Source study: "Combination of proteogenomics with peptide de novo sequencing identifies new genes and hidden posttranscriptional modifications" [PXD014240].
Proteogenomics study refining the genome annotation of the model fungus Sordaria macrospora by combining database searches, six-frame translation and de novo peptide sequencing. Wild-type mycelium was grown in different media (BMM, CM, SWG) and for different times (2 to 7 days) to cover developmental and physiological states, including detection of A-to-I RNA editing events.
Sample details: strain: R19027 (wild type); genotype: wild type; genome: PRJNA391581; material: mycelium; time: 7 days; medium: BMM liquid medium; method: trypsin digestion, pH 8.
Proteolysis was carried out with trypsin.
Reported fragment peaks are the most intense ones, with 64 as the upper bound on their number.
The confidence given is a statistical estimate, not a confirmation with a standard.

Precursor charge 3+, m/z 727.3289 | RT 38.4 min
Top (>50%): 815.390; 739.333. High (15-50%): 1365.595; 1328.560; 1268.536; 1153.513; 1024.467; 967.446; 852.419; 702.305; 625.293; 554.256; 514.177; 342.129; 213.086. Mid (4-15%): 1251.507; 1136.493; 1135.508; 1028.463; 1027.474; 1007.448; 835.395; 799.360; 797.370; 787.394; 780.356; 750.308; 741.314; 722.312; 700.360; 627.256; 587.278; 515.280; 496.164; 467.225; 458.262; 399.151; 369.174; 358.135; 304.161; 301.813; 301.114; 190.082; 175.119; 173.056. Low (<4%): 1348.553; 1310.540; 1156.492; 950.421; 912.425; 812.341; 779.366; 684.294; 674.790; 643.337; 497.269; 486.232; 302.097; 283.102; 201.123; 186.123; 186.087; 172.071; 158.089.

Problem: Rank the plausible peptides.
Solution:
1) DGQGKTDLPDEGDLNASYER: 0.99

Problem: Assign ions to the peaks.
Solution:
b2: 173.056
y1: 175.119
GQ internal: 186.087
GK internal: 186.123
PD internal: 213.086
b3-H2O: 283.102
b3: 301.114
DEG internal: 302.097
y2: 304.161
PDE internal: 342.129
b4: 358.135
PDEG internal: 399.151
KTDL internal: 458.262
y3: 467.225
b5: 486.232
PDEGD internal: 514.177
y4: 554.256
b6: 587.278
y5: 625.293
y12-NH3 2+: 674.790
b7-H2O: 684.294
b7: 702.305
y6-NH3: 722.312
y6: 739.333
a8: 787.394
b8: 815.390
y7-NH3: 835.395
y7: 852.419
y8-NH3: 950.421
y8: 967.446
y9-NH3: 1007.448
y9: 1024.467
b10: 1027.474
y10-H2O: 1135.508
y10-NH3: 1136.493
y10: 1153.513
y11-NH3: 1251.507
y11: 1268.536
b13-H2O: 1310.540
b13: 1328.560
y12-NH3: 1348.553
y12: 1365.595